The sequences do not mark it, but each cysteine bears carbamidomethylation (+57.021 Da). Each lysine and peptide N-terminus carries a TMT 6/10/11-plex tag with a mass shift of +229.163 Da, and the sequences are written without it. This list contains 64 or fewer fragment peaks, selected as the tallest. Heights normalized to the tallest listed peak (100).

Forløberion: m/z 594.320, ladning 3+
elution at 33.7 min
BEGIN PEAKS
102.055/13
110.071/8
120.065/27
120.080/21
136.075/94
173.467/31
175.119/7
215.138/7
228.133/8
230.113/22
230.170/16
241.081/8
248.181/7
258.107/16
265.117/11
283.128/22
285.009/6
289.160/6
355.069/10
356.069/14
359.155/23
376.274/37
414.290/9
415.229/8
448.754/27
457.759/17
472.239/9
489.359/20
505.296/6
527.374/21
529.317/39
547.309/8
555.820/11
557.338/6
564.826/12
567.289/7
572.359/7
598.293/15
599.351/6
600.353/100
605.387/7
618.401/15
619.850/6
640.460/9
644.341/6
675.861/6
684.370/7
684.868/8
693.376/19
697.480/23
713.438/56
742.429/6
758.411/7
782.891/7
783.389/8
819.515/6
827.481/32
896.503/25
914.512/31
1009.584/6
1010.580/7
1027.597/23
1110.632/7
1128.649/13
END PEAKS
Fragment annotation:
102.055,y1-H2O
120.065,y1
136.075,imm(Y)
215.138,internal-LT
228.133,internal-LN
230.113,internal-TQ
230.170,intact tag
258.107,internal-QE
265.117,y2-H2O
283.128,y2
359.155,internal-TQE
472.239,internal-LTQE
529.317,b3
572.359,a4
600.353,b4
713.438,b5
827.481,b6
896.503,b7-H2O
914.512,b7
1009.584,b8-H2O
1010.580,b8-H2O iso1
1027.597,b8
1110.632,b9-H2O
1128.649,b9
Shortlist:
- EGLALNSLTQELYT [0.99]
Mods: only the fixed ones
Formula: C76[13C]4H130N17[15N]O27
Share of listed intensity explained: 57%
Bonds covered: 9 of 13
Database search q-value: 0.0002
Precursor neutral mass: 1779.938 Da

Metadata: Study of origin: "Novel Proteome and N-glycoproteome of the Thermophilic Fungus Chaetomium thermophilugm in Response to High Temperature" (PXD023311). Material from Thermochaetoides thermophila was analysed. The sample: strain: CGMCC 3.17990; material: mycelium; medium: CCM medium; time: 3 days growth; temperature: 30, 50 and 55 °C mixed in one TMT set; fraction: 15. Digestion of the proteins employed trypsin. MS2 spectra: HCD, acquired on Q Exactive Plus.